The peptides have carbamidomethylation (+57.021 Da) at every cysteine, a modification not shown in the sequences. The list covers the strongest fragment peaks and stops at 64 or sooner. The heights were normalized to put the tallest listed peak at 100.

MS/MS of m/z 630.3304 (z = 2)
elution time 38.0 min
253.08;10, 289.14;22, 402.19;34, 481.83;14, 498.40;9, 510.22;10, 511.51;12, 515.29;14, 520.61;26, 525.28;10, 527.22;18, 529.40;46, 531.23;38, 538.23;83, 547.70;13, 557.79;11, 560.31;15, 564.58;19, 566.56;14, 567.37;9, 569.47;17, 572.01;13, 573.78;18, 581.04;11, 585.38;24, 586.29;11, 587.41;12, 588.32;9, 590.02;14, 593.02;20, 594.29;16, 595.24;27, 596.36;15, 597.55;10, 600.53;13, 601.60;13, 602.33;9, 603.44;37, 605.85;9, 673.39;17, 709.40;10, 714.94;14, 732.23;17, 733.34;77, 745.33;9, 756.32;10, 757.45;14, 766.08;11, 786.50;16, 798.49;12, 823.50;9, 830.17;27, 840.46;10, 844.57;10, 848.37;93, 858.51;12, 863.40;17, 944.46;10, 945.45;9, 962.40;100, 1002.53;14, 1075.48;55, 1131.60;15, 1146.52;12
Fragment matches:
962.40  y8
848.37  y7
538.23  y9++
733.34  y6
1075.48  y9
529.40  y9-H2O++
531.23  y4
402.19  y3
289.14  y2
527.22  b5
573.78  y10++
481.83  y8++
858.51  b8
1146.52  y10
510.22  b5-NH3
Possible peptides:
* IALNDTTEINR, firm
Modified residues: none
Chemical formula: C52H90N16O20
Intensity explained: 48%
Bonds covered: 8 of 10
Measured neutral mass: 1258.646 Da

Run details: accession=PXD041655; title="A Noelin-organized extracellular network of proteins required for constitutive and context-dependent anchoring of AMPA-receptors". Organisms in this study: Mus musculus and Rattus norvegicus. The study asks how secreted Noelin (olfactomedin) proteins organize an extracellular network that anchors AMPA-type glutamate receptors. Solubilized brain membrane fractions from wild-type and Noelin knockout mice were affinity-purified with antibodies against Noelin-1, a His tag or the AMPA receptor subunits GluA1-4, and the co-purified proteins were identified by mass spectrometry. Sample conditions: method: Orbitrap Elite, nanoLC-MS/MS, CID top-10, positive; genotype: wild type; treatment: affinity purification with anti-GluA1-4 antibody mix. Peptides were produced with trypsin as the protease. The method of fragmentation was CID. MS2 resolution: low (0.5 m/z tolerance).